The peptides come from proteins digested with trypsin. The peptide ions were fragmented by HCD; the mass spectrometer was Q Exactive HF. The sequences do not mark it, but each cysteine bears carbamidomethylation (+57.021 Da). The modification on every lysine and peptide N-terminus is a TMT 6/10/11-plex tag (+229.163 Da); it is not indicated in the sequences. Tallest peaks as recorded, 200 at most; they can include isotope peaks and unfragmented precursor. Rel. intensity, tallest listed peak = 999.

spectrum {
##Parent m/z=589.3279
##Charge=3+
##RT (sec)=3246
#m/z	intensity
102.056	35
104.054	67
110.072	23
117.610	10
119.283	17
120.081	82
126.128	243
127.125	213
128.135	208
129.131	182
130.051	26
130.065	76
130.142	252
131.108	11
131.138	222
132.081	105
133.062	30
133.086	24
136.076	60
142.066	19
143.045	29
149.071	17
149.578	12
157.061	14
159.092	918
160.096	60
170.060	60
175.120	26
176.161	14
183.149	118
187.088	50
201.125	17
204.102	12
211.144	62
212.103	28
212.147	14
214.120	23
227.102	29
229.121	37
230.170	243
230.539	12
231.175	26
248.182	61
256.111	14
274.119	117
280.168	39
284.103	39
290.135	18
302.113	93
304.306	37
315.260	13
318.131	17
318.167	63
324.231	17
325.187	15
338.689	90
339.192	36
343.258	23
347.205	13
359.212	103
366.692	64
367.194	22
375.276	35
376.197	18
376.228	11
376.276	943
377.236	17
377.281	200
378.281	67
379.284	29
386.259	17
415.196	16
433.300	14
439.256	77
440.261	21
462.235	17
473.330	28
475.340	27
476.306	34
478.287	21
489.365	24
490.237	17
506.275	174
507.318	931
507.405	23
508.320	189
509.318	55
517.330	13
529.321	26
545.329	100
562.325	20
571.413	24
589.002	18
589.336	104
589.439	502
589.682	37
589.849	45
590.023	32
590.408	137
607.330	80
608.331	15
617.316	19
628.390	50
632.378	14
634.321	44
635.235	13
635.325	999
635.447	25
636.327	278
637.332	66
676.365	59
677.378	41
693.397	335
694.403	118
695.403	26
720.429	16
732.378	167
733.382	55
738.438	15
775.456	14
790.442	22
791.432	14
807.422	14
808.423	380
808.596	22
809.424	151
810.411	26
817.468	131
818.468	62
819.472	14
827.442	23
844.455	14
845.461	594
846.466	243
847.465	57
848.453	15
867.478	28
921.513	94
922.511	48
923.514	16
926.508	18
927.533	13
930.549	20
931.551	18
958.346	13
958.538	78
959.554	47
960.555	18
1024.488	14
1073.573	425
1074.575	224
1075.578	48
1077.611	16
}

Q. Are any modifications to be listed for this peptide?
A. Yes. Mods: deamidation on N7.

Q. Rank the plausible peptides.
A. EFEPLLN[Deamidated]WMK
Conf.: 0.99

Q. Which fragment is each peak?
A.
  102.06 Imm-E
  104.05 Imm-M
  120.08 Imm-F
  126.13 reporter
  127.13 reporter
  128.14 reporter
  129.13 reporter
  130.14 reporter
  131.14 reporter
  159.09 Imm-W
  160.10 Imm-W iso1
  183.15 internal PL-CO
  201.13 internal LN[Deamidated]-CO
  211.14 internal PL
  212.15 internal PL iso1
  227.10 internal EP
  229.12 internal LN[Deamidated]
  230.17 whole tag
  231.18 whole tag iso1
  274.12 internal N[Deamidated]W-CO
  302.11 internal N[Deamidated]W
  324.23 internal PLL
  338.69 y3-NH3 2+
  339.19 y3-NH3 2+ iso1
  347.21 y3 2+
  359.21 b1
  376.28 y1
  377.28 y1 iso1
  378.28 y1 iso2
  379.28 y1 iso3
  415.20 internal LN[Deamidated]W
  439.26 internal PLLN[Deamidated]
  440.26 internal PLLN[Deamidated] iso1
  478.29 a2
  507.32 y2
  508.32 y2 iso1
  607.33 a3
  608.33 a3 iso1
  617.32 b3-H2O
  635.33 b3
  636.33 b3 iso1
  637.33 b3 iso2
  676.37 y3-NH3
  693.40 y3
  694.40 y3 iso1
  695.40 y3 iso2
  732.38 b4
  733.38 b4 iso1
  808.42 y4
  809.42 y4 iso1
  817.47 a5
  818.47 a5 iso1
  819.47 a5 iso2
  845.46 b5
  846.47 b5 iso1
  847.47 b5 iso2
  921.51 y5
  922.51 y5 iso1
  923.51 y5 iso2
  930.55 a6
  931.55 a6 iso1
  958.54 b6
  1073.57 b7
  1074.58 b7 iso1
  1075.58 b7 iso2

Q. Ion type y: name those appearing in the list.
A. y1, y2, y3, y4 and y5.

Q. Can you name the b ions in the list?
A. b1, b3, b4, b5, b6 and b7.